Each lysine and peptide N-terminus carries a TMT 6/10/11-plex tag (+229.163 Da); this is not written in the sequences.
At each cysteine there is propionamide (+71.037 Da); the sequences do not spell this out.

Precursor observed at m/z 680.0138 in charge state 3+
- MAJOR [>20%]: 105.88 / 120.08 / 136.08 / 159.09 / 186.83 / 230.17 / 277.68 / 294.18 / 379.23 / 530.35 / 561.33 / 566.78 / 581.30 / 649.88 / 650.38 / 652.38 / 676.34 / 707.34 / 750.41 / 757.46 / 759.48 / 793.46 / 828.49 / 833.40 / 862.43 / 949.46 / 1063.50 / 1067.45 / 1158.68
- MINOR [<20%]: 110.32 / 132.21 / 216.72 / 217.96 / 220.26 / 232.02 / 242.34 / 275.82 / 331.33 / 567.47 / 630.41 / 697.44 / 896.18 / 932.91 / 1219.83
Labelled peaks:
676.34 y5
862.43 y6 +W
949.46 y7 +S
1063.50 y8 +N
757.46 b6
828.49 b7 +A
120.08 imm F
159.09 imm W
230.17 cleaved tag
Suggested sequence: AVATQGAFNSWDWVTR 0.90
Modifications: only the fixed ones | Chemical formula: C90[13C]4H137N24[15N]O26 | Precursor error: -3.7 ppm | Intensity explained: 25% | Protein match: Contactin-associated protein 1 (Cntnap1, O54991) | Protein's organism: Mus musculus | Precursor neutral mass: 2037.020 Da | Residues the ladder does not order: A1-G6, D12-R16

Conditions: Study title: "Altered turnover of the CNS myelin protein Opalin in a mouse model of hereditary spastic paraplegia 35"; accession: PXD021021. Biological source: Mus musculus. Experimental condition: material: brain myelin; mixed conditions: wild type and FA2H knockout at 6, 13 and 17 months. The protease here was trypsin. The instrument in this experiment was LTQ Orbitrap Velos. The peak lists were processed by MaxQuant, which moves fragments of known charge to their 1+ m/z.